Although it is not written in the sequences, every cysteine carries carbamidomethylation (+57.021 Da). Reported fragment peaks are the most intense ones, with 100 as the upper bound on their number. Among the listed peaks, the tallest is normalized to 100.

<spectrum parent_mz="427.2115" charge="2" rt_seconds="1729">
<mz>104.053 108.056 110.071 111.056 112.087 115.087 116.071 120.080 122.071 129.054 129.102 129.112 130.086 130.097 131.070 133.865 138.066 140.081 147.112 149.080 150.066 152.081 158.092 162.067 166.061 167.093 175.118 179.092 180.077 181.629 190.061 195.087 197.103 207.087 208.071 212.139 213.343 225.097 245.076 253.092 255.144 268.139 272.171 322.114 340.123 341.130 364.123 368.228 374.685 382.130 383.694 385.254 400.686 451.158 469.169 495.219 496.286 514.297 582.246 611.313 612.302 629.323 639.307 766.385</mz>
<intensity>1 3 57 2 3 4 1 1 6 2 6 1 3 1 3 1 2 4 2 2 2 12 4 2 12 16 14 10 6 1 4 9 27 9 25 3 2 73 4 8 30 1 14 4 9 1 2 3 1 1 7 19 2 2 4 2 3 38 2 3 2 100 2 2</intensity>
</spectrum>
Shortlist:
1) SHDELPR - 0.99
Precursor mass error: -0.6 ppm | Intensity explained: 74% | Cleavages seen: 6 of 6 | Source protein: Apolipoprotein B-100 (APOB, P04114) | Organism: Homo sapiens | Precursor neutral mass: 852.408 Da
Fragment assignments: {"H immonium": 110.071, "R-17 immonium": 112.087, "R immonium": 129.112, "y1-17": 158.092, "y1": 175.118, "a2": 197.103, "b2-18": 207.087, "b2": 225.097, "DE internal": 245.076, "HD internal": 253.092, "y2-17": 255.144, "y2": 272.171, "b3-18": 322.114, "b3": 340.123, "y3-17": 368.228, "y6-18^2+": 374.685, "y6^2+": 383.694, "y3": 385.254, "b4-18": 451.158, "b4": 469.169, "HDEL internal": 495.219, "y4-18": 496.286, "y4": 514.297, "b5": 582.246, "y5-18": 611.313, "y5-17": 612.302, "y5": 629.323, "y6": 766.385}

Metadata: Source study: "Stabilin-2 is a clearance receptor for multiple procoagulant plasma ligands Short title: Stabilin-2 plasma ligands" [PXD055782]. organism=Homo sapiens. The protein sample was treated with trypsin for digestion. MS/MS on Q Exactive, fragmentation by HCD.